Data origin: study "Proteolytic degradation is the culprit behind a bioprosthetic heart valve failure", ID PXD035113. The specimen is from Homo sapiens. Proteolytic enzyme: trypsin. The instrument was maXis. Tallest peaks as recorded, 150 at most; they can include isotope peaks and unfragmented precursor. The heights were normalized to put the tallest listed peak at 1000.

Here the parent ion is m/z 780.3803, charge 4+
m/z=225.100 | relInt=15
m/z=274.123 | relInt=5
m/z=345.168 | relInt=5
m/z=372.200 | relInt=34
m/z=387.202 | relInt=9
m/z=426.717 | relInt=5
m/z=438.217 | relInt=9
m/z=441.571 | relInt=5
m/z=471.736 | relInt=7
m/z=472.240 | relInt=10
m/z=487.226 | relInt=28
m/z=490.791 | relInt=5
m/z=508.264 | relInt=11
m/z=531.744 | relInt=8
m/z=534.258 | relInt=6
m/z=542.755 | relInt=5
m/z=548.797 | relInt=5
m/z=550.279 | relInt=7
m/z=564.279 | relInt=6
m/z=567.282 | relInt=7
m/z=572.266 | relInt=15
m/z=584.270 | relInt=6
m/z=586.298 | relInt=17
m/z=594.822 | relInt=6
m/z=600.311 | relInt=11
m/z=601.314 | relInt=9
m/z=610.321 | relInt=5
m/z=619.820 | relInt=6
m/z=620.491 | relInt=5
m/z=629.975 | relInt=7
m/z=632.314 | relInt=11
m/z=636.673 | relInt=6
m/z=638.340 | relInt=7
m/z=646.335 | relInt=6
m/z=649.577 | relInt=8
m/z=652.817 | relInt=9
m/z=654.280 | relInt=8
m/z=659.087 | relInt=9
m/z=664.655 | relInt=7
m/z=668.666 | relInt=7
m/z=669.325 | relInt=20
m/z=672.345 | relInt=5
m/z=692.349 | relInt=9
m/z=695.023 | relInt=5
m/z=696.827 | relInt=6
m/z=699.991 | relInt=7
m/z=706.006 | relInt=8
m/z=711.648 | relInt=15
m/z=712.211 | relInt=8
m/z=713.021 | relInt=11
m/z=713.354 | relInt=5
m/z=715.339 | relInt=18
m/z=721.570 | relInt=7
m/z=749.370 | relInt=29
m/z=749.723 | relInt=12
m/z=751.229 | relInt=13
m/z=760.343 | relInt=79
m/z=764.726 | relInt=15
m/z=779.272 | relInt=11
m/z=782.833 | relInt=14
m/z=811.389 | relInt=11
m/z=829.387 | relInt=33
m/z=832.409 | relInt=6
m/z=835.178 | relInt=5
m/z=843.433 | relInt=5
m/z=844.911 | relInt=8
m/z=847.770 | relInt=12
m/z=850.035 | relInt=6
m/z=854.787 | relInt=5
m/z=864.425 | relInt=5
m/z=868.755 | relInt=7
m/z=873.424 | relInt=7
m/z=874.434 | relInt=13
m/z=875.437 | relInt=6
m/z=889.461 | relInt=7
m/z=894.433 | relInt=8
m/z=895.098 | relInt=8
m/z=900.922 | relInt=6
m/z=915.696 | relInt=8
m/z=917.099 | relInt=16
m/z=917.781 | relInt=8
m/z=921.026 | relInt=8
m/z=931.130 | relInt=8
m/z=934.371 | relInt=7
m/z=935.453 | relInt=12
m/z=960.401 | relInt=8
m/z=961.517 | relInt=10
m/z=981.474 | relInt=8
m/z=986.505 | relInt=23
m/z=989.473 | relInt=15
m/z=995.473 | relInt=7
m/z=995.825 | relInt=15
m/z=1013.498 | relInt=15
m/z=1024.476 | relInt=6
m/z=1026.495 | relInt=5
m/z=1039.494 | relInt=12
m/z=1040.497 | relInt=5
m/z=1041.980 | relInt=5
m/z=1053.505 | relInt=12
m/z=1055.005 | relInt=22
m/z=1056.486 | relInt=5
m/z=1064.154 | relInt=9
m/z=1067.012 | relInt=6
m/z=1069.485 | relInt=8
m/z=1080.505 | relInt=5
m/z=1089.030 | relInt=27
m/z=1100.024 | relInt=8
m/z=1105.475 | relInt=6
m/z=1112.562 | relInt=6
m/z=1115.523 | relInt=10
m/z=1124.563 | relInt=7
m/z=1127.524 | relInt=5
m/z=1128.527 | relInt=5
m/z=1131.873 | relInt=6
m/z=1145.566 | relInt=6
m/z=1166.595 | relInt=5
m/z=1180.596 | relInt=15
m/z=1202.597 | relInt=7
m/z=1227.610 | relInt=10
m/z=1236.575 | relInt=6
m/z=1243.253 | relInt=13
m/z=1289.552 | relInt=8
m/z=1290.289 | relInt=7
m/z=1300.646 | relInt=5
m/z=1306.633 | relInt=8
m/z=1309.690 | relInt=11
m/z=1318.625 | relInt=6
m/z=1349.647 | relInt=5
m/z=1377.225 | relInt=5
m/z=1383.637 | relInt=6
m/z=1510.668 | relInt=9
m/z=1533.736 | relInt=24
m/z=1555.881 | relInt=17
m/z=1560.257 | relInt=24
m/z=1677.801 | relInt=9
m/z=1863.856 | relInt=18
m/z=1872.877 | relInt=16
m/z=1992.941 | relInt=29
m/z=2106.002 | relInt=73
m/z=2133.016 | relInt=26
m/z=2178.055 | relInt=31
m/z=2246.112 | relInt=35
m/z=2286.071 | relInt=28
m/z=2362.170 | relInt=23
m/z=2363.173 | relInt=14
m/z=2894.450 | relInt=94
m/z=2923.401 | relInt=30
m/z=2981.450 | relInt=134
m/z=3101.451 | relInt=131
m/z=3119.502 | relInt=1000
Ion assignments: 372.20 y3, 487.23 y4, 600.31 y5, 760.34 y6, 873.42 y7, 986.51 y8, 1677.80 y13, 1863.86 y15, 664.66 y16 3+, 2106.00 y17, 1053.51 y17 2+, 1089.03 y18 2+, 1145.57 y19 2+, 1202.60 y20 2+, 2894.45 y24, 2981.45 y25, 225.10 b2, 586.30 b5, 715.34 b6, 829.39 b7, 471.74 b8 2+, 1013.50 b9, 564.28 b10 2+, 668.67 b17 3+, 2133.02 b18, 1067.01 b18 2+, 2246.11 b19, 749.37 b19 3+, 1080.51 y18-NH3 2+, 811.39 b7-H2O, 619.82 b11-NH3 2+, 534.26 int(QYEL)
Call: HSTIFENLANKADRDQYELLC(+57.02)LDNT(-18.01)R, probability 75% / HSTIFENLANKADRDQYELLC(+57.02)LD(-18.01)NTR, probability 10% / something unlisted, probability 15%
Protein's organism: Homo sapiens
Precursor neutral mass: 3117.492 Da